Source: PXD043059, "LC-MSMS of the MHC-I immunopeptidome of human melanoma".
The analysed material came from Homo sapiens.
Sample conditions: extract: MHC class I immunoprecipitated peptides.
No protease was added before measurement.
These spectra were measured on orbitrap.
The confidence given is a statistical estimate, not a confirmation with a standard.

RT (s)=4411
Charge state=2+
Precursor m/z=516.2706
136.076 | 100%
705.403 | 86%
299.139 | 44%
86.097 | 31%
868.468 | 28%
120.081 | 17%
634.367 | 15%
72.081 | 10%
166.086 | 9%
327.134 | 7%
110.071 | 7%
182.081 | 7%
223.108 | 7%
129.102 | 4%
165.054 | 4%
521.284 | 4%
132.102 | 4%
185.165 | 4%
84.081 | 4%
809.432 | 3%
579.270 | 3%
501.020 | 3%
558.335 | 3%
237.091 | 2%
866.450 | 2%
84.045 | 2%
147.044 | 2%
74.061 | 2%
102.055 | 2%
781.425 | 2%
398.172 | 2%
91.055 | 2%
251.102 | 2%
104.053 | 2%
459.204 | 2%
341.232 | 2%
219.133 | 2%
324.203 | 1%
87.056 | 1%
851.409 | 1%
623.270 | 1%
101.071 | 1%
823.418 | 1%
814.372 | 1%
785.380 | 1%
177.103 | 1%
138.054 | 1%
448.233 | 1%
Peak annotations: 166.086 y1 +F, 223.108 y2 +G, 521.284 y5 +RAA, 634.367 y6 +L, 705.403 y7 +A, 868.468 y8 +Y, 327.134 b2 +YY, 398.172 b3 +A, 809.432 b7, 866.450 b8 +G, 299.139 a2, 341.232 internal ALR, 86.097 L/I immonium, 120.081 F immonium, 136.076 Y immonium
Proposed peptides:
  YYALRAAGF	99%
Formula: C50H70N12O12 | Organism: Homo sapiens | Measured neutral mass: 1030.527 Da